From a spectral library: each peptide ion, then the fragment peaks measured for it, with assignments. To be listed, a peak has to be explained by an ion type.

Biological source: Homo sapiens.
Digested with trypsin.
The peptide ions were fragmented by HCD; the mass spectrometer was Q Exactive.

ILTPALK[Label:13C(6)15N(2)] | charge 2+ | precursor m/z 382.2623
137.117 ... 32 <y1-H2O>
155.127 ... 34 <y1>
169.097 ... 32 <int PA>
199.108 ... 15 <int TP>
199.181 ... 100 <a2>
215.140 ... 12 <int LT>
227.176 ... 29 <b2>
268.211 ... 32 <y2>
270.145 ... 35 <int TPA>
282.182 ... 29 <int PAL>
339.248 ... 22 <y3>
436.304 ... 77 <y4>
519.341 ... 16 <y5-H2O>
537.350 ... 78 <y5>
632.418 ... 15 <y6-H2O>
650.429 ... 38 <y6>
ID confidence: 0.99

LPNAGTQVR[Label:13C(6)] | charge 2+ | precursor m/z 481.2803
158.094 ... 6 <int NA-CO>
181.139 ... 13 <y1>
183.149 ... 16 <a2>
184.109 ... 9 <int PN-CO>
186.087 ... 4 <int NA>
211.145 ... 10 <b2>
212.103 ... 34 <int PN>
283.140 ... 13 <int PNA>
308.161 ... 3 <b3-NH3>
325.187 ... 5 <b3>
340.162 ... 3 <int PNAG>
396.228 ... 3 <b4>
408.270 ... 6 <y3>
415.730 ... 7 <y8-H2O++>
416.226 ... 26 <y8-NH3++>
424.739 ... 82 <y8++>
472.766 ... 6 <prec-NH3++>
509.312 ... 11 <y4>
566.335 ... 52 <y5>
637.374 ... 53 <y6>
734.385 ... 9 <y7-NH3>
751.417 ... 100 <y7>
848.468 ... 21 <y8>
ID confidence: 0.99